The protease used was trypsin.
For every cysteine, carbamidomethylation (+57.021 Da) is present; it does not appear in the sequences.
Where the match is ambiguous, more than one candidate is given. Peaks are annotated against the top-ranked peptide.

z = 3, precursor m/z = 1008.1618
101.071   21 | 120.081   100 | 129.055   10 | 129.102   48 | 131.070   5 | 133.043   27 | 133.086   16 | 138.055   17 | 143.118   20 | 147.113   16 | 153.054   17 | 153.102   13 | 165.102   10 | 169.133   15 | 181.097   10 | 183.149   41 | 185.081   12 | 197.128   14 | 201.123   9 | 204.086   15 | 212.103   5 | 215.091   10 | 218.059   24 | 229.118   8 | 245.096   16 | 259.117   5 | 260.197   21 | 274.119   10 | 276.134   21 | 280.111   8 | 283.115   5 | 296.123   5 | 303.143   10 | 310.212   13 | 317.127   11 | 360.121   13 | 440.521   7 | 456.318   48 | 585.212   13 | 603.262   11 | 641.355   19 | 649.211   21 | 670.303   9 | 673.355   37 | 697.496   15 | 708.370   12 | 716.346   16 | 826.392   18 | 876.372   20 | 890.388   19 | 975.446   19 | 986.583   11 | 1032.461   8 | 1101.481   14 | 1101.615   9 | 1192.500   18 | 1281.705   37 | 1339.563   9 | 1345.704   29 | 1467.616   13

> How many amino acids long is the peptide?
The peptide is 26 residues long.

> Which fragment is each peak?
y1 +K (147.113), y2 +L (260.197), y4 +PV (456.318), y6 +LK (697.496), y9 +SSD (986.583), y10 +D (1101.615), y12 +PM(+15.99) (1345.704), y12^2 (673.355), b5 (603.262), b6 +L (716.346), b7 +C (876.372), b8 +V (975.446), b9 +G (1032.461), b10 +C (1192.500), b11 +F (1339.563), b12 +Q (1467.616), y1-H2O (129.102), y12-CH4SO (1281.705), y12-CH4SO^2 (641.355), int(PVL) (310.212), int(CVG) (317.127), int(PM(+15.99)D) (360.121), int(PM(+15.99)DSSD) (649.211), imm Q (101.071), imm F (120.081), imm C(cam) (133.043)

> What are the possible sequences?
KTEEDLCVGCFQPIPM(+15.99)DSSDLKPVLK
ID confidence: confident

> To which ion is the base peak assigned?
Identity of m/z 120.081: imm F - the immonium ion of phenylalanine.

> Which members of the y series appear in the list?
y1, y2, y4, y6, y9, y10 and y12.

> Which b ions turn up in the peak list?
b5, b6, b7, b8, b9, b10, b11 and b12.

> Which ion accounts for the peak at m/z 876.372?
The peak at m/z 876.372 is assigned to b7, which represents the first 7 residues (KTEEDLC), charge 1+.